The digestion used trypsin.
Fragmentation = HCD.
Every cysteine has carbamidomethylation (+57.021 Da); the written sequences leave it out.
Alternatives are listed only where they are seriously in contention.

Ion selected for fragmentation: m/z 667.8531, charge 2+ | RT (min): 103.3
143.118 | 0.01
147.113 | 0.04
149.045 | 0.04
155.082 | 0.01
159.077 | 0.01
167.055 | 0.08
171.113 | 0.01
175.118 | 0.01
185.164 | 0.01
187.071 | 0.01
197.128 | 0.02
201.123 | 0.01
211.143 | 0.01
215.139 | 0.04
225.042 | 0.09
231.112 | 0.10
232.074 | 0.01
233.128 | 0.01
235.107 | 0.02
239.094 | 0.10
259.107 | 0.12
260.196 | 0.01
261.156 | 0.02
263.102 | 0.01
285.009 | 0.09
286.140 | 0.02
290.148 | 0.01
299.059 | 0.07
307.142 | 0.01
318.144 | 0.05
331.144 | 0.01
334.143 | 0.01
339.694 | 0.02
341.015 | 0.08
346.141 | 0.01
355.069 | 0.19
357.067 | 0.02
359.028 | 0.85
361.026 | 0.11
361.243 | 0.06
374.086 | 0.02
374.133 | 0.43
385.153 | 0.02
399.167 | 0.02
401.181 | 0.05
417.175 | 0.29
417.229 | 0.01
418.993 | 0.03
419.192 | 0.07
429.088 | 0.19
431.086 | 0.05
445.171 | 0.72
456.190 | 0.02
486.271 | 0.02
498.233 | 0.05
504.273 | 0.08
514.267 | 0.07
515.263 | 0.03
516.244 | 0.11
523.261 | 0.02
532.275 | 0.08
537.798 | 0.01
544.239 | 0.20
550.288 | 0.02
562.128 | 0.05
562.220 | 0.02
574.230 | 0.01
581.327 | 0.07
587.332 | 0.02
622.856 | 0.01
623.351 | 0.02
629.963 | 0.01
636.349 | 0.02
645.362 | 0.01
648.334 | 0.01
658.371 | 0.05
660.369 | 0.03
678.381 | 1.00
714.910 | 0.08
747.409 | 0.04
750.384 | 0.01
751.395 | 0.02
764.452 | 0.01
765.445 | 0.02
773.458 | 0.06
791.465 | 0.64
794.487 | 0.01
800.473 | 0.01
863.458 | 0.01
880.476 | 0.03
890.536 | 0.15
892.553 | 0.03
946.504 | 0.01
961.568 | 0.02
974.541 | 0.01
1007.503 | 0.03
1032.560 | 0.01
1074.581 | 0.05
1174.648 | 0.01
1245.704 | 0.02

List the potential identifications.
(pyro)-QFDAVLPGYTLK
Est. probability: 0.99
Runners-up: -

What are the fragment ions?
y1 at 147.113, y2 at 260.196, y3 at 361.243, y5 at 581.327, y6 at 678.381, y6^2 at 339.694, y7 at 791.465, y8 at 890.536, y9 at 961.568, b2 at 259.107, b3 at 374.133, b4 at 445.171, b5 at 544.239, y6-18 at 660.369, y7-18 at 773.458, a2 at 231.112, a3 at 346.141, a4 at 417.175, a5 at 516.244, internal AV-28 at 143.118, internal PG at 155.082, internal DA-28 at 159.077, internal AV at 171.113, internal DA at 187.071, internal TL-18 at 197.128, internal LP at 211.143, internal TL at 215.139, internal FD-28 at 235.107, internal FD at 263.102, internal DAV at 286.140, internal PGY at 318.144, internal PGYT at 419.192, internal PGYTL at 532.275

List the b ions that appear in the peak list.
b2, b3, b4 and b5.

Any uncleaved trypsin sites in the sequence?
None.

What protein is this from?
Histone-lysine N-methyltransferase 2D (KMT2D, O14686), residues 4859 to 4870.

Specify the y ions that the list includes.
y1, y2, y3, y5, y6, y7, y8 and y9.